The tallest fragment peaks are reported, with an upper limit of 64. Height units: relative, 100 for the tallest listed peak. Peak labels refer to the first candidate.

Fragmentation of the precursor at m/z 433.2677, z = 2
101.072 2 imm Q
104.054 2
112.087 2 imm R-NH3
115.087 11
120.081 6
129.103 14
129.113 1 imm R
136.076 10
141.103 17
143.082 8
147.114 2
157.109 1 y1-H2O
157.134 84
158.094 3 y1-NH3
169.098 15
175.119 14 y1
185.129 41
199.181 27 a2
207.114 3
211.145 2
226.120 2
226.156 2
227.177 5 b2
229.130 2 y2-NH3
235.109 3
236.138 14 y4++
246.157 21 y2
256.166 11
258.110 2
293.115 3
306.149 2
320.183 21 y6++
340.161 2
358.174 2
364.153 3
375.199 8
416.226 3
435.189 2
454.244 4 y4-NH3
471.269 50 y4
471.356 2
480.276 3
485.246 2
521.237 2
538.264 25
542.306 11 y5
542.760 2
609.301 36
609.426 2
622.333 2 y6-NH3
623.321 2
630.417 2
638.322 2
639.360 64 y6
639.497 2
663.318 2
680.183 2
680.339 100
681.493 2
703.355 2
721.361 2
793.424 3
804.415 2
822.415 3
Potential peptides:
1) LIPAPQAR (99%)
Calculated monoisotopic mass: 864.5181 Da; Matched intensity: 35%; Bond coverage: 5 of 7; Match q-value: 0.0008; Order not fixed by the main ion series: P5-Q6

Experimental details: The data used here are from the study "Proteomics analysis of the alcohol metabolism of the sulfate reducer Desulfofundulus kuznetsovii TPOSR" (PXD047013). Species of origin: Desulfofundulus sp. TPOSR. Proteins were cut into peptides with trypsin. Which instrument and fragmentation? Orbitrap Exploris 480 and HCD.